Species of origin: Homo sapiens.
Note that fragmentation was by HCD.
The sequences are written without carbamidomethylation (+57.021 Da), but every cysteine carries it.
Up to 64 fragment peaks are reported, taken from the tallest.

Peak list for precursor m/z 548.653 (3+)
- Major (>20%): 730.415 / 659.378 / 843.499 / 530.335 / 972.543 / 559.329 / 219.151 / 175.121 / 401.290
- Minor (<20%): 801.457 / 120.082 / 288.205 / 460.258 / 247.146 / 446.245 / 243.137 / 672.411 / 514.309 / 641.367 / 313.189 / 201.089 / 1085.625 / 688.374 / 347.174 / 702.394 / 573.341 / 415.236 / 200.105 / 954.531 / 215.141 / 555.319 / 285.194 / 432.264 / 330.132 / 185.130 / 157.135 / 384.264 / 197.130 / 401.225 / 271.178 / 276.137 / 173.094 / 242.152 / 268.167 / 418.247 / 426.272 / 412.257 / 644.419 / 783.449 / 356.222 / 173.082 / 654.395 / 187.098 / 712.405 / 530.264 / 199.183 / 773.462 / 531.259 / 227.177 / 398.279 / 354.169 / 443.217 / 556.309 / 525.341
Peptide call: VFAGALLELAEELLR
Reliability: 99%
Formula: C76H126N18O22; Theoretical neutral mass: 1642.9294 Da; Species: Homo sapiens; Neutral mass: 1642.937 Da; Residues whose order the peaks leave open: V1-F2, A3-A5
Identified fragments: immonium F (120.082); AL-CO internal (157.135); AE-CO internal (173.094); y1 (175.121); AL internal (185.130); LL-CO internal (199.183); AGA internal (200.105); AE internal (201.089); LE-CO internal (215.141); a2 (219.151); LL internal (227.177); GAL internal (242.152); LE internal (243.137); b2 (247.146); y2-NH3 (271.178); FAG internal (276.137); y2 (288.205); AGAL internal (313.189); AEE internal (330.132); FAGA internal (347.174); LLE internal (356.222); y3-NH3 (384.264); y3 (401.290); a5 (418.247); ELAE internal (443.217); b5 (446.245); y4 (530.335); b6 (559.329); y5-H2O (641.367); a7 (644.419); y5 (659.378); b7 (672.411); y6-H2O (712.405); y6 (730.415); a8 (773.462); b8-H2O (783.449); b8 (801.457); y7 (843.499); y8-H2O (954.531); y8 (972.543); y9 (1085.625)